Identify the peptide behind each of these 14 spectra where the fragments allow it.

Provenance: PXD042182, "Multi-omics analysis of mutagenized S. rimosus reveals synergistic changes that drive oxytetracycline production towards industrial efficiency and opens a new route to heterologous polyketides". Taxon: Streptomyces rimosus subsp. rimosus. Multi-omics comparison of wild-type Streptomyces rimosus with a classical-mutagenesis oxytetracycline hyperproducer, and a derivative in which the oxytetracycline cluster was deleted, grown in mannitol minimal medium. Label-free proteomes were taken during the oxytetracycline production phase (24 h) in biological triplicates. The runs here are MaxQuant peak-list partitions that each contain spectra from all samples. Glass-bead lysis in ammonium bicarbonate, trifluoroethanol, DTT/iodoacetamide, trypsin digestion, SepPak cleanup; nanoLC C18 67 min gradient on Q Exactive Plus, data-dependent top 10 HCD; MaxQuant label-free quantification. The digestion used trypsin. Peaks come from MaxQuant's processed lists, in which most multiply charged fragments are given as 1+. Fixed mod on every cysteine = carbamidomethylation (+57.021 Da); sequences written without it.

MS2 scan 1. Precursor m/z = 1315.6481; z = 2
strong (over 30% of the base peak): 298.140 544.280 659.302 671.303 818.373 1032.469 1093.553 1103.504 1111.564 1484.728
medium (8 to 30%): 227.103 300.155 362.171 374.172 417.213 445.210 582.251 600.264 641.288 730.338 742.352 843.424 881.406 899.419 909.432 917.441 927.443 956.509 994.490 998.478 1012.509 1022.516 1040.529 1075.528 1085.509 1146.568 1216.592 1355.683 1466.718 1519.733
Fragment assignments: y_11 (1146.568); y_14 +PFE (1519.733); b_10 (927.443); b_11 +L (1040.529); b_12 +A (1111.564); b_14 +PF (1355.683); b_15 +E (1484.728); b_10-H2O (909.432); b_11-H2O (1022.516); b_12-H2O (1093.553); b_15-H2O (1466.718); internal PEA (298.140); internal LGE (300.155); internal FVD (362.171); internal PFE (374.172); internal APFE (445.210); internal PEAFV (544.280); internal PFEPE (600.264); internal PEAFVD (659.302); internal PFEPEA (671.303)
Candidate sequences: {"LVGLGEGADDLAPFEPEAFVDALIGD": "possible, 60%", "something else": "possible, 40%"}

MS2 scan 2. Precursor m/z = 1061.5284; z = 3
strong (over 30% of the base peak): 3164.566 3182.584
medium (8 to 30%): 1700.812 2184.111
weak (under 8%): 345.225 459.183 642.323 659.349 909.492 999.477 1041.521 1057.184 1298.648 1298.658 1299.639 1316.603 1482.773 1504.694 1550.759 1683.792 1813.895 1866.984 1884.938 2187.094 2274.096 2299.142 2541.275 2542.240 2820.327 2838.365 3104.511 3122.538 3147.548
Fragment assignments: y_3 +VAR (345.225); y_7 (659.349); y_9 +HL (909.492); y_12 +PYE (1298.648); y_14 +LA (1482.773); y_17 +RLD (1866.984); y_20 +TTD (2184.111); y_21 +D (2299.142); y_23 +LE (2541.275); b_5 (642.323); b_8 +LED (999.477); b_11 +TTD (1316.603); b_14 +RLD (1700.812); b_15 +L (1813.895); b_16 +A (1884.938); b_19 +PYE (2274.096); b_25 (2838.365); b_14-NH3 (1683.792); p (3182.584)
Candidate sequences: {"QLREDLEDTTDRLDLAPYEHLGAADVAR": "probable, 90%"}

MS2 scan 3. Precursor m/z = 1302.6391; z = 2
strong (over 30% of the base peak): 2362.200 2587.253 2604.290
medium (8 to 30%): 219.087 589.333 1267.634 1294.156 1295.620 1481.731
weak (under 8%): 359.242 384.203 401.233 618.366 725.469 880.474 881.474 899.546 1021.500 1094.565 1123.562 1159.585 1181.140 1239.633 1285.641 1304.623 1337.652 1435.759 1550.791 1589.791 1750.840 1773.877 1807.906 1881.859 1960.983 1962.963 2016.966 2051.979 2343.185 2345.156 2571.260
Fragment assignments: y_3 +ALR (359.242); y_5 +TE (589.333); y_9 (1021.500); y_11 +FV (1267.634); y_13 +VD (1481.731); y_16 +PGD (1750.840); y_18 +PL (1960.983); b_10 (1123.562); b_12 +VD (1337.652); y_21-H2O (2343.185); p (2604.290)
Candidate sequences: {"QDPFRPLPGDVDFVPYGDTEALR": "probable, 90%"}

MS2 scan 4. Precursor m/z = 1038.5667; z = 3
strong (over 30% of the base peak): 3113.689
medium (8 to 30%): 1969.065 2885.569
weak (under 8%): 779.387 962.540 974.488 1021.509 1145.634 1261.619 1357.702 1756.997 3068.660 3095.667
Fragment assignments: y_10 (1145.634); y_12 +PD (1357.702); y_27 (2885.569); b_17 (1756.997); b_19 +PD (1969.065); p (3113.689)
Candidate sequences: {"IDSATAQPRPPVKPAARPDTPIPLSYAQR": "possible, 60%", "something else": "possible, 40%"}

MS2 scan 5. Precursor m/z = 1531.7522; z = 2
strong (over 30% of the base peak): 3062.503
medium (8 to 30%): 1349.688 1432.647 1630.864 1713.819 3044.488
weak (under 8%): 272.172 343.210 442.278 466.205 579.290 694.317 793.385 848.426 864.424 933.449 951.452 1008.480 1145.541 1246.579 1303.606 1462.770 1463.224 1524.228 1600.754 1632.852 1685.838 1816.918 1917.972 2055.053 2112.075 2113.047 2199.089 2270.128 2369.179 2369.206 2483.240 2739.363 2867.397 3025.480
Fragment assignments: y_2 +PR (272.172); y_3 +A (343.210); y_4 +V (442.278); y_7 +NYE (848.426); y_12 (1349.688); y_13 +L (1462.770); y_15 +PA (1630.864); y_17 +GE (1816.918); y_18 +T (1917.972); y_21 +SGH (2199.089); y_22 +A (2270.128); y_23 +V (2369.179); y_27 (2739.363); y_29++ +GE (1463.224); b_5 (466.205); b_6 +I (579.290); b_7 +D (694.317); b_8 +V (793.385); b_9 +A (864.424); b_10 +S (951.452); b_11 +G (1008.480); b_12 +H (1145.541); b_13 +T (1246.579); b_14 +G (1303.606); b_15 +E (1432.647); b_18 +PAL (1713.819); b_10-H2O (933.449); a_18 (1685.838); p (3062.503)
Candidate sequences: {"HGEAAIDVASGHTGEPALPGTFVNYEVAPR": "confident, 99%"}

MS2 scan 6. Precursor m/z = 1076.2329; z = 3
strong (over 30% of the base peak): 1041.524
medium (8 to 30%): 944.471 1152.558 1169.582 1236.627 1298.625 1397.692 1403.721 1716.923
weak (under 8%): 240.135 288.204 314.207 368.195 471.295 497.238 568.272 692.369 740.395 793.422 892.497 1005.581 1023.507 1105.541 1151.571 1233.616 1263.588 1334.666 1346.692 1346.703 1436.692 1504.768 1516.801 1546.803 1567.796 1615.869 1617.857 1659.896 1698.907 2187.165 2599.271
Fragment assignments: y_2 +LR (288.204); y_8 (944.471); y_9 +P (1041.524); y_10 +Q (1169.582); y_11 +E (1298.625); y_12 +V (1397.692); y_14 +GL (1567.796); y_22++ (1236.627); b_3 +VLT (314.207); b_9 (892.497); b_10 +L (1005.581); b_15 (1546.803); b_16 +L (1659.896); b_17 +G (1716.923); y_9-H2O (1023.507); y_10-H2O (1151.571); y_10-NH3 (1152.558); b_17-H2O (1698.907)
Candidate sequences: {"VLTPATTAHLPSLDELGLVEQPPATEEELR": "probable, 90%"}

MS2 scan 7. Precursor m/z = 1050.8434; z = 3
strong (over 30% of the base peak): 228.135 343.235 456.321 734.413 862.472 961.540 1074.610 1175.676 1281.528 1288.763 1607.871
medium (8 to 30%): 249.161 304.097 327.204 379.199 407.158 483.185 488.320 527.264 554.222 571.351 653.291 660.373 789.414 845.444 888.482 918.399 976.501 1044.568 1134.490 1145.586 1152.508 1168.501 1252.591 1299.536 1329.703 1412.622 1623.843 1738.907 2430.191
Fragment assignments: y_3 +PVK (343.235); y_4 +L (456.321); y_5 +D (571.351); y_6 +Y (734.413); y_7 +Q (862.472); y_8 +V (961.540); y_9 +L (1074.610); y_10 +T (1175.676); y_11 +L (1288.763); y_14 +GDF (1607.871); y_15 +M (1738.907); y_20++ (1145.586); b_2 +QV (228.135); b_3 +V (327.204); b_10 (918.399); b_12 +FS (1152.508); b_13 +M(+15.99) (1299.536); b_14 +L (1412.622); y_7-NH3 (845.444); b_5-H2O (527.264); b_12-H2O (1134.490); b_13-H2O (1281.528); internal MGD (304.097); internal QYD (407.158)
Candidate sequences: {"QVVSMSGDGGFSM(+15.99)LMGDFLTLVQYDLPVK": "confident, 98%"}

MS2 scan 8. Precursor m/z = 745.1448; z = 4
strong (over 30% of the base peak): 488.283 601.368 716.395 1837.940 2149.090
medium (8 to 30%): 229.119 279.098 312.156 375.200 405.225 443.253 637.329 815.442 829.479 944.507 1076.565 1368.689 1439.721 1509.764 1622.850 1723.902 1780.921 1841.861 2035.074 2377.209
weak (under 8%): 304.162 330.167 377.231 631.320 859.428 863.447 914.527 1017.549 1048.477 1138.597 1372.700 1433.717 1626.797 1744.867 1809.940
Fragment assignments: y_2 +ER (304.162); y_3 +A (375.200); y_4 +L (488.283); y_5 +L (601.368); y_6 +D (716.395); y_7 +L (829.479); y_8 +D (944.507); b_4 (405.225); b_8 (815.442); b_12++ (637.329); b_13 +V (1372.700); b_14 +H (1509.764); b_15 +L (1622.850); b_16 +T (1723.902); b_17 +G (1780.921); b_18 +G (1837.940); b_21 +PVD (2149.090); b_23 +LD (2377.209); a_4 (377.231); a_18 (1809.940); internal DL (229.119); internal PVD (312.156)
Candidate sequences: {"LPGHPVDVVCQAVHLTGGPVDLDLLAER": "confident, 99%"}

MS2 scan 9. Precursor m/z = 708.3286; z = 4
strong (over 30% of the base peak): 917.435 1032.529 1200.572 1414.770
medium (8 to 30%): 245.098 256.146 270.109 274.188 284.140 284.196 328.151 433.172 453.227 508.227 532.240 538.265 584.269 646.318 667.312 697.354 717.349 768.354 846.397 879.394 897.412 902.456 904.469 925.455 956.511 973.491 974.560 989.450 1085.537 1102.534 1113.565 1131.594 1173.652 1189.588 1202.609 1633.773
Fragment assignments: y_2 +VR (274.188); y_9 (989.450); y_10 +I (1102.534); y_15 (1633.773); b_4 (453.227); b_5 +M (584.269); b_6 +L (697.354); y_9-CH4SO (925.455); b_12-H2O++ (667.312)
Candidate sequences: {"AMHLMLQQDEPGDYVIGTGEM(+15.99)HSVR": "probable, 90%"}

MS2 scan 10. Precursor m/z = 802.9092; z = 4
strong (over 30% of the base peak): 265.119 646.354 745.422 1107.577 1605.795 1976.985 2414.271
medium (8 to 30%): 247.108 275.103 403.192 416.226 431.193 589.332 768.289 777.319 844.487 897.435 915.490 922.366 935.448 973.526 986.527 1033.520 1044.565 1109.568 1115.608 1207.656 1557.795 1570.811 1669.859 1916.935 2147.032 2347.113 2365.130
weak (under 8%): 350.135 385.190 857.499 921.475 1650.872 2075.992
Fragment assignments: y_5 (589.332); y_6 +G (646.354); y_7 +V (745.422); y_8 +V (844.487); y_9 +E (973.526); y_10 +A (1044.565); y_11 +A (1115.608); y_15 (1557.795); y_20 (1976.985); y_24 (2414.271); y_24++ (1207.656); b_3 +EYG (350.135); b_23 (2365.130); b_2-H2O (275.103); b_4-H2O (431.193); b_7-H2O (777.319); b_20-H2O (2075.992); b_21-H2O (2147.032); b_23-H2O (2347.113); a_2 (265.119)
Candidate sequences: {"EYGVSQMPIVKPGAGHPDVMAAEVVGSVVER": "probable, 90%"}

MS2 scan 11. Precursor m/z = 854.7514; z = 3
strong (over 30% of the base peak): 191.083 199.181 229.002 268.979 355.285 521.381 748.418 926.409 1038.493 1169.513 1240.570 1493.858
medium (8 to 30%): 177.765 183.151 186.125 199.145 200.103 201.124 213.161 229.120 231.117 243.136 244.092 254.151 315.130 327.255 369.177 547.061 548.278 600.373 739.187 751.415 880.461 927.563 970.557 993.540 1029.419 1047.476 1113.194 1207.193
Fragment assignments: y_7 (751.415); y_8 +E (880.461); y_9 +L (993.540); b_2 +VM (231.117); b_16-NH3++ (926.409)
Candidate sequences: {"VMEVLSEHLCQGWLEGYVLSGR": "possible, 60%", "something else": "possible, 40%"}

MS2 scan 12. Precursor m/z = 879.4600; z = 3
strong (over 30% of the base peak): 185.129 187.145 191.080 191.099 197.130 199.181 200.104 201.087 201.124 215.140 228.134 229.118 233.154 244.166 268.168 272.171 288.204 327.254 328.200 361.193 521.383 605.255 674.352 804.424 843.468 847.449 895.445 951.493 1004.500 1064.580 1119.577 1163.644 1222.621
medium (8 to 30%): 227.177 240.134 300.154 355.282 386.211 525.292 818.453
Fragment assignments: -
Candidate sequences: unknown

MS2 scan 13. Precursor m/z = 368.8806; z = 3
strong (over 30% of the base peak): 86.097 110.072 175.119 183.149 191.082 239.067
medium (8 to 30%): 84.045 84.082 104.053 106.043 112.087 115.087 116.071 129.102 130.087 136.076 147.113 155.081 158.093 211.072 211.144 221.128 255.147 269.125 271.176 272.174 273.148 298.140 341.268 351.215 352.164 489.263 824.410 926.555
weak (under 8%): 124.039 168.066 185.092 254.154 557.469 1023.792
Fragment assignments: -
Candidate sequences: no reliable match

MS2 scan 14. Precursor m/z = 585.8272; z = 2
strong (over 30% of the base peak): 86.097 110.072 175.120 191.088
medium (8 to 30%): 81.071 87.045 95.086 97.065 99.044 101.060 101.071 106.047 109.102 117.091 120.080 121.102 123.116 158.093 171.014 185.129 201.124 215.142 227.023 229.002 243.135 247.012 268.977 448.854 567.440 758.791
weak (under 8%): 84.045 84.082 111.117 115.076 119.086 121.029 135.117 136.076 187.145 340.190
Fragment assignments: -
Candidate sequences: none found